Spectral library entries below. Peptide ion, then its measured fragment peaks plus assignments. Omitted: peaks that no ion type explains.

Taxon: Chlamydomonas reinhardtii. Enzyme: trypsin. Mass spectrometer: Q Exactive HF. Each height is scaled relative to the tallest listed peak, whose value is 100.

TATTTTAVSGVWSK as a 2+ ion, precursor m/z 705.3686
* 129.103,5 = y(1)-H2O
* 130.087,1 = y(1)-NH3
* 145.098,10 = a(2)
* 147.113,3 = y(1)
* 155.082,1 = b(2)-H2O
* 159.092,4 = imm W
* 171.113,1 = internal-AV
* 173.093,16 = b(2)
* 185.092,10 = internal-TT-H2O
* 203.103,5 = internal-TT
* 234.145,9 = y(2)
* 256.129,11 = b(3)-H2O
* 274.142,6 = b(3)
* 357.177,7 = b(4)-H2O
* 420.224,50 = y(3)
* 458.222,6 = b(5)-H2O
* 576.314,22 = y(5)
* 663.347,87 = y(6)
* 762.422,28 = y(7)
* 833.450,78 = y(8)
* 934.499,73 = y(9)
* 1035.547,100 = y(10)
Confidence: 0.99

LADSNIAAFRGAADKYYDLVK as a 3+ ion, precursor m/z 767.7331
* 129.102,1 = y(1)-H2O
* 136.076,2 = imm Y
* 147.113,3 = y(1)
* 157.134,11 = a(2)
* 185.129,7 = b(2)
* 246.182,3 = y(2)
* 300.155,5 = b(3)
* 315.165,2 = internal-SNI
* 317.109,4 = internal-DSN
* 359.266,6 = y(3)
* 369.179,3 = b(4)-H2O
* 430.191,3 = internal-DSNI
* 442.162,4 = internal-YYD
* 474.295,3 = y(4)
* 484.201,4 = b(5)-NH3
* 501.232,2 = b(5)
* 637.355,13 = y(5)
* 844.439,63 = y(15)^2+
* 1001.531,35 = y(18)^2+
* 1059.037,100 = y(19)^2+
* 1094.551,59 = y(20)^2+
Confidence: 0.99

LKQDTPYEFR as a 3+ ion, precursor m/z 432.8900
* 120.081,5 = imm F
* 136.076,8 = imm Y
* 158.093,3 = y(1)-NH3
* 175.119,14 = y(1)
* 244.091,2 = internal-QD
* 305.161,5 = y(2)-NH3
* 322.187,37 = y(2)
* 356.176,9 = y(5)^2+
* 451.232,41 = y(3)
* 614.293,100 = y(4)
* 711.346,72 = y(5)
Confidence: 0.98